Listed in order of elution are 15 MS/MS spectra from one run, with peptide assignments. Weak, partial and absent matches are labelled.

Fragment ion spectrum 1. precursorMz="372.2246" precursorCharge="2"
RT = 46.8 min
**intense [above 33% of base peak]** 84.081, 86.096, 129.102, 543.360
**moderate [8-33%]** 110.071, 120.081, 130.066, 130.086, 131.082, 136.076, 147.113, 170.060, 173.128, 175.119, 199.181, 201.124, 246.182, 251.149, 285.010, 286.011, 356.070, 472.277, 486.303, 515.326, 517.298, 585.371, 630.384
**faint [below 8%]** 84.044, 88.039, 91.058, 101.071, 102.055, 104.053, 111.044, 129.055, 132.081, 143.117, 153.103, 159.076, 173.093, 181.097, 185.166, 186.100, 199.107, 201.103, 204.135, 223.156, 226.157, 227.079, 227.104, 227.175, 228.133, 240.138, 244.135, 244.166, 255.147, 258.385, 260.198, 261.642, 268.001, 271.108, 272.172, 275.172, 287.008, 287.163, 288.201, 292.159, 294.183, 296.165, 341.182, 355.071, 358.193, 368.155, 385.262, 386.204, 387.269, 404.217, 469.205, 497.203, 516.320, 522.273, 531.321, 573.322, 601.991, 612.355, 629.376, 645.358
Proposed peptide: SAVTLPR
Estimated confidence: 0.95
Other contenders: none found
Chemical formula: C32H58N10O10
Theoretical neutral mass: 742.4337 Da
Error: +1.2 ppm
Bonds covered: 4 of 6
Observed mass: 742.435 Da
Ions assigned: 175.119 -> y1, 272.172 -> y2, 486.303 -> y4, 585.371 -> y5, 159.076 -> b2, 472.277 -> b5, 255.147 -> y2-NH3, 341.182 -> b4-H2O, 131.082 -> a2, 86.096 -> imm(L/I)

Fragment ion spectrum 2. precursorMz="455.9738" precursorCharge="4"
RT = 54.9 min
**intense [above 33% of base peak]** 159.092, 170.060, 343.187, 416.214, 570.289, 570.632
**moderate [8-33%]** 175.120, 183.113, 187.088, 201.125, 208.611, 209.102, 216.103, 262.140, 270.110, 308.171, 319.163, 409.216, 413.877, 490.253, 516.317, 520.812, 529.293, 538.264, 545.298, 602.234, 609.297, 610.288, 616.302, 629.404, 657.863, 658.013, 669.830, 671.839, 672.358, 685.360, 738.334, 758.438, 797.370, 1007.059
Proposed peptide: WEVDEM(+15.99)KETKLPGDK
Estimated confidence: 0.90
Other contenders: none found
Chemical formula: C79H125N19O28S
Theoretical neutral mass: 1819.8662 Da
Error: -0.1 ppm
Bonds covered: 5 of 14
Observed mass: 1819.866 Da
Ions assigned: 262.140 -> y2, 319.163 -> y3, 416.214 -> y4, 208.611 -> y4^2, 529.293 -> y5, 758.438 -> y7, 270.110 -> int(PGD), 159.092 -> imm(W)

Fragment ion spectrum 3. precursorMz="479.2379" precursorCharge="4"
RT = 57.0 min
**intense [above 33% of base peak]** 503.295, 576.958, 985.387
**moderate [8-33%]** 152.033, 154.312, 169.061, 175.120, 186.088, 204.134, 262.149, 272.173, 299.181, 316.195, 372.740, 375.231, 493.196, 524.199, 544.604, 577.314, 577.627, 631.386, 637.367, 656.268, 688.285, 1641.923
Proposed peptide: GQPGDRDDVDDLKSQLR
Estimated confidence: 0.90
Other contenders: none found
Chemical formula: C77H128N26O31
Theoretical neutral mass: 1912.9239 Da
Error: -0.7 ppm
Bonds covered: 6 of 16
Observed mass: 1912.922 Da
Ions assigned: 175.120 -> y1, 503.295 -> y4, 631.386 -> y5, 316.195 -> y5^2, 372.740 -> y6^2, 544.604 -> y14^3, 576.958 -> y15^3, 186.088 -> b2, 169.061 -> b2-NH3, 656.268 -> int(PGDRDD)

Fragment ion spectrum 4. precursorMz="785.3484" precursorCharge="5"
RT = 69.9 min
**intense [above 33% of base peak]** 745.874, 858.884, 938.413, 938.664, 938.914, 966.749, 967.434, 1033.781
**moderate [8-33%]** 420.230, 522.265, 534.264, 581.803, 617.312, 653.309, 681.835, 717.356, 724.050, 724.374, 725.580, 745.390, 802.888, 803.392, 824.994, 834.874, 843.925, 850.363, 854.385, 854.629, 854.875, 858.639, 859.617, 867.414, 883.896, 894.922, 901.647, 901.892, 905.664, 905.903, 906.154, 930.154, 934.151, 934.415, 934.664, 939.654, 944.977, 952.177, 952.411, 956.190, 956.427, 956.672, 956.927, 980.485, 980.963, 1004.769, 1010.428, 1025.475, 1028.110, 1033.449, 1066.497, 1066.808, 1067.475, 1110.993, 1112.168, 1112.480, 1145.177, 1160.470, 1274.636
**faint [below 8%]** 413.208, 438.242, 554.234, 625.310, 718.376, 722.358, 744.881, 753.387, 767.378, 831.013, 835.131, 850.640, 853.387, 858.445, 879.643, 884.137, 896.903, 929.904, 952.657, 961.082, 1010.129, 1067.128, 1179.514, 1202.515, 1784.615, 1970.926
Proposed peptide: TAMSTPHVAEPAENEHDEQDENGAEASAELRADAMAK
Estimated confidence: 0.90
Other contenders: none found
Chemical formula: C158H248N48O65S2
Theoretical neutral mass: 3921.7018 Da
Error: +1.0 ppm
Bonds covered: 15 of 36
Observed mass: 3921.706 Da
Ions assigned: 420.230 -> y4, 438.242 -> y8^2, 581.803 -> y11^2, 617.312 -> y12^2, 681.835 -> y13^2, 717.356 -> y14^2, 745.874 -> y15^2, 802.888 -> y16^2, 867.414 -> y17^2, 1110.993 -> y21^2, 1179.514 -> y22^2, 934.415 -> y26^3, 966.749 -> y27^3, 1033.449 -> y29^3, 1112.168 -> y31^3, 1025.475 -> b10, 858.445 -> y8-NH3, 858.884 -> y17-NH3^2, 803.392 -> y16^2 M+1, 1033.781 -> y29^3 M+1

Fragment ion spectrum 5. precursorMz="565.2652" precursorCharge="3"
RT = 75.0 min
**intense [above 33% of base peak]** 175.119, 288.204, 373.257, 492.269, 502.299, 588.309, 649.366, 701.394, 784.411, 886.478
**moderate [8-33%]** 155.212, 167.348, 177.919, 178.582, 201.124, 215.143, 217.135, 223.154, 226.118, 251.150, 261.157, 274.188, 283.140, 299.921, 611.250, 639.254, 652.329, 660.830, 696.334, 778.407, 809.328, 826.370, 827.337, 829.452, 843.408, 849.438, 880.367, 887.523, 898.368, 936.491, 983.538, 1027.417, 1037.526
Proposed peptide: EGADFHTSAEFEVVR
Estimated confidence: 0.99
Other contenders: none found
Chemical formula: C74H108N20O26
Theoretical neutral mass: 1692.7744 Da
Error: -0.3 ppm
Bonds covered: 9 of 14
Observed mass: 1692.774 Da
Ions assigned: 175.119 -> y1, 274.188 -> y2, 373.257 -> y3, 502.299 -> y4, 649.366 -> y5, 778.407 -> y6, 849.438 -> y7, 936.491 -> y8, 1037.526 -> y9, 652.329 -> y11-H2O^2, 639.254 -> b6-H2O, 827.337 -> b8-H2O, 898.368 -> b9-H2O, 1027.417 -> b10-H2O
Likely interfering peptide: FPGQLNADLR (2+, m/z 565.80): 288.204 -> y2, 588.309 -> y5, 701.394 -> y6, 829.452 -> y7, 886.478 -> y8

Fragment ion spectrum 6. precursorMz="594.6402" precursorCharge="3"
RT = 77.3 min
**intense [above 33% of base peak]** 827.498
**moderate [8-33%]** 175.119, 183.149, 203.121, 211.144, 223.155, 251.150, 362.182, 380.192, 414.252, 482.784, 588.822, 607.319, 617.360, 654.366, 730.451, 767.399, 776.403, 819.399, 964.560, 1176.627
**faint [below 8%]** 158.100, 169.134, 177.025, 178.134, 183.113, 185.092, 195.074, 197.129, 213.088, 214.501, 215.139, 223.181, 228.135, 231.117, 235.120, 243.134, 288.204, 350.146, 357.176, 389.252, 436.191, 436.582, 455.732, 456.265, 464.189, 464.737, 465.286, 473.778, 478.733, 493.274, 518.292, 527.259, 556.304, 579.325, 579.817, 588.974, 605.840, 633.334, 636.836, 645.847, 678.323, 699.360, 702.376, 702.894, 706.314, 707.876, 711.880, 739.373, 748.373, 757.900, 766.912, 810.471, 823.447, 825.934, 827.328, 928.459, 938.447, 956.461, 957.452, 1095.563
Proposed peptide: MVEDPVAEAPRPFPAR
Estimated confidence: 0.99
Other contenders: none found
Chemical formula: C79H124N22O23S
Theoretical neutral mass: 1780.8930 Da
Error: +3.2 ppm
Bonds covered: 8 of 15
Observed mass: 1780.899 Da
Ions assigned: 175.119 -> y1, 456.265 -> y8^2, 556.304 -> y10^2, 605.840 -> y11^2, 654.366 -> y12^2, 711.880 -> y13^2, 776.403 -> y14^2, 825.934 -> y15^2, 231.117 -> b2, 645.847 -> y12-NH3^2, 767.399 -> y14-H2O^2, 203.121 -> a2
Likely interfering peptide: HLEINPDHPIVETLR (3+, m/z 594.99): 251.150 -> b2, 288.204 -> y2, 380.192 -> b3, 389.252 -> y3, 493.274 -> b4, 518.292 -> y4, 607.319 -> b5, 617.360 -> y5, 730.451 -> y6, 819.399 -> b7, 827.498 -> y7, 956.461 -> b8, 964.560 -> y8

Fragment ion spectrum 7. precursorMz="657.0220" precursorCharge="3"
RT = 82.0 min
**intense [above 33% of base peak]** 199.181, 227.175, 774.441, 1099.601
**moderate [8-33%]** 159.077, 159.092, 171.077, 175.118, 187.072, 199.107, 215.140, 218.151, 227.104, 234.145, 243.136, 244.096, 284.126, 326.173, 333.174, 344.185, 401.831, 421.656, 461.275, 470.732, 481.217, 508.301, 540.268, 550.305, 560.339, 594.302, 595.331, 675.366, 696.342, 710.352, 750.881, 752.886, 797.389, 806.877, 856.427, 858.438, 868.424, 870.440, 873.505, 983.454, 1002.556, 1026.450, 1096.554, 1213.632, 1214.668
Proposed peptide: LLLETADNPEVVDVKDAK
Estimated confidence: 0.99
Other contenders: none found
Chemical formula: C86H145N21O31
Theoretical neutral mass: 1968.0415 Da
Error: +1.3 ppm
Bonds covered: 12 of 17
Observed mass: 1968.044 Da
Ions assigned: 218.151 -> y2, 333.174 -> y3, 461.275 -> y4, 560.339 -> y5, 675.366 -> y6, 774.441 -> y7, 873.505 -> y8, 1002.556 -> y9, 1099.601 -> y10, 550.305 -> y10^2, 1213.632 -> y11, 750.881 -> y14^2, 227.175 -> b2, 1096.554 -> b10, 806.877 -> y15-NH3^2, 199.181 -> a2, 159.077 -> int(AD-CO), 187.072 -> int(AD), 199.107 -> int(PE-CO), 215.140 -> int(LE-CO), 227.104 -> int(PE), 243.136 -> int(LE), 326.173 -> int(PEV), 540.268 -> int(PEVVD)
Likely interfering peptide: ESGGEEWVLDASDSPVHR (3+, m/z 657.30): 175.118 -> y1, 508.301 -> y4, 595.331 -> y5, 797.389 -> y7, 868.424 -> y8, 983.454 -> y9

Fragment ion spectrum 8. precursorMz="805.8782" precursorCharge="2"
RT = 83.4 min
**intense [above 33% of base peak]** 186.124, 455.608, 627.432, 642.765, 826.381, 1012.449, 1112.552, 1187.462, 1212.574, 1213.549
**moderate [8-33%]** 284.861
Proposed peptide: ANGGVTVADMDYIER
Estimated confidence: 0.60
Other contenders: none found
Observed mass: 1609.742 Da
Ions assigned: 826.381 -> y6, 1012.449 -> y8, 1212.574 -> y10

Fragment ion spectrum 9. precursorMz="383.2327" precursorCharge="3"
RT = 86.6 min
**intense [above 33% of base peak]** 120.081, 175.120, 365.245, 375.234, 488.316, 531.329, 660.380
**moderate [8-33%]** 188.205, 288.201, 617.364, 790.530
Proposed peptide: KFAALEISLR
Estimated confidence: 0.99
Other contenders: none found
Chemical formula: C53H90N14O14
Theoretical neutral mass: 1146.6761 Da
Error: +0.2 ppm
Bonds covered: 5 of 9
Observed mass: 1146.676 Da
Ions assigned: 175.120 -> y1, 288.201 -> y2, 375.234 -> y3, 488.316 -> y4, 617.364 -> y5, 531.329 -> b5, 660.380 -> b6, 120.081 -> imm(F)

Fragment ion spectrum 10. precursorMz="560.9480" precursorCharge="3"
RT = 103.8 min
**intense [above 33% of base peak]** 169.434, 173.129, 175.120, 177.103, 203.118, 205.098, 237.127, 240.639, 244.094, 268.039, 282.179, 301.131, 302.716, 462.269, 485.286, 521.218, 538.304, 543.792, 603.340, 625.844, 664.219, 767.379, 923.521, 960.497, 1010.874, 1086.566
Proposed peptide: FGFNEYSSLKDFVK
Estimated confidence: 0.90
Other contenders: none found
Chemical formula: C80H113N17O23
Theoretical neutral mass: 1679.8195 Da
Error: +1.6 ppm
Bonds covered: 4 of 13
Observed mass: 1679.822 Da
Ions assigned: 923.521 -> y8, 462.269 -> y8^2, 1086.566 -> y9, 543.792 -> y9^2, 767.379 -> y13^2, 205.098 -> b2, 177.103 -> a2

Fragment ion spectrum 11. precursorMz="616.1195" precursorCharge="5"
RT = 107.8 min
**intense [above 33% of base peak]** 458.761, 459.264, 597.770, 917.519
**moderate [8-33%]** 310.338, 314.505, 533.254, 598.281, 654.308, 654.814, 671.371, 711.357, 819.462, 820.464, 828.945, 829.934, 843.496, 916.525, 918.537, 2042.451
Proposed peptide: HAMEQRPSQELLWELQQEKDLLQAR
Estimated confidence: 0.90
Other contenders: none found
Chemical formula: C133H214N40O42S
Theoretical neutral mass: 3075.5560 Da
Error: +1.7 ppm
Bonds covered: 6 of 24
Observed mass: 3075.561 Da
Ions assigned: 843.496 -> y7, 671.371 -> y11^2, 828.945 -> y13^2, 533.254 -> b9^2, 597.770 -> b10^2, 654.308 -> b11^2, 654.814 -> b11^2 M+1

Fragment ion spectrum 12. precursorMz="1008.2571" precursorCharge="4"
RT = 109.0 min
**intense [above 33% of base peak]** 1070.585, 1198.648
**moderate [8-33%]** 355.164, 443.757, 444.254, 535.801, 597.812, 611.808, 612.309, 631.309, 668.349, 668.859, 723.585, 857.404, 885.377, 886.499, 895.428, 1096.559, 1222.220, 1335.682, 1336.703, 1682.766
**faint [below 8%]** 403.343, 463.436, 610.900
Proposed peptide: GVHKEGSLGDELLPLGYAEPEPQEGASAGAPSPTLELASR
Estimated confidence: 0.60
Other contenders: none found
Observed mass: 4028.999 Da
Ions assigned: 886.499 -> y8, 443.757 -> y8^2, 1070.585 -> y10, 535.801 -> y10^2, 1198.648 -> y12, 611.808 -> b12^2, 1335.682 -> b13, 668.349 -> b13^2, 1096.559 -> b21^2, 355.164 -> int(EPQ), 631.309 -> int(PLGYAE), 444.254 -> y8^2 M+1, 612.309 -> b12^2 M+1

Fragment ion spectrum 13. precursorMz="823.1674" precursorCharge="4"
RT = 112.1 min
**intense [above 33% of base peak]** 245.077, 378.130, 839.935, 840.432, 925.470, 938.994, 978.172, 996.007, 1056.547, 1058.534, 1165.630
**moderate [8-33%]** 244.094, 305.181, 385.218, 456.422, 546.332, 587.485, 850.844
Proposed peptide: DEINETDLKQINPTLGSQEDFKDLLQSAK
Estimated confidence: 0.90
Other contenders: none found
Chemical formula: C141H229N37O53
Theoretical neutral mass: 3288.6361 Da
Error: +1.3 ppm
Bonds covered: 7 of 28
Observed mass: 3288.640 Da
Ions assigned: 305.181 -> y3, 546.332 -> y5, 839.935 -> y15^2, 938.994 -> y17^2, 996.007 -> y18^2, 978.172 -> y26^3, 245.077 -> b2, 244.094 -> int(NE), 840.432 -> y15^2 M+1

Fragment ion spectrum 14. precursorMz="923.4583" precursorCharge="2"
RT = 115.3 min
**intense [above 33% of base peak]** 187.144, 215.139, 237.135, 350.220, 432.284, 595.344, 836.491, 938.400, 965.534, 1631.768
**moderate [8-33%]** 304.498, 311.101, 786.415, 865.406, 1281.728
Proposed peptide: TLSESESFEAAVYTLAK
Estimated confidence: 0.90
Other contenders: none found
Chemical formula: C82H128N18O30
Theoretical neutral mass: 1844.9044 Da
Error: -1.3 ppm
Bonds covered: 5 of 16
Observed mass: 1844.902 Da
Ions assigned: 432.284 -> y4, 595.344 -> y5, 836.491 -> y8, 965.534 -> y9, 1631.768 -> y15, 215.139 -> b2, 187.144 -> a2

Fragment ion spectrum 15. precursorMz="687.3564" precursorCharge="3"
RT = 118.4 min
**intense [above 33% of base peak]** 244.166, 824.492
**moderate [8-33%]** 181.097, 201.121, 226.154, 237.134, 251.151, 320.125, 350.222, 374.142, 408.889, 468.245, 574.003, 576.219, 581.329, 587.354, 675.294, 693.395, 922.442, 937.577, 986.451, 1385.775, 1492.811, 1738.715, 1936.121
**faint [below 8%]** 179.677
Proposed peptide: M(+15.99)PEMAVPDVHLPELQLPK
Estimated confidence: 0.85
Other contenders: none found
Chemical formula: C92H150N22O27S2
Theoretical neutral mass: 2059.0482 Da
Error: -0.4 ppm
Bonds covered: 8 of 17
Observed mass: 2059.047 Da
Ions assigned: 244.166 -> y2, 824.492 -> y7, 937.577 -> y8, 587.354 -> y10^2, 1385.775 -> y12, 693.395 -> y12^2, 374.142 -> b3, 576.219 -> b5, 675.294 -> b6, 986.451 -> b9, 226.154 -> y2-H2O, 181.097 -> b2-CH4SO, 922.442 -> b9-CH4SO, 237.134 -> int(VH), 251.151 -> int(HL), 350.222 -> int(VHL), 468.245 -> int(PELQ), 581.329 -> int(PELQL)

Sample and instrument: Species sampled: Mus musculus. The digestion used trypsin. Tandem mass spectra were obtained on Orbitrap Exploris 480 by means of HCD fragmentation.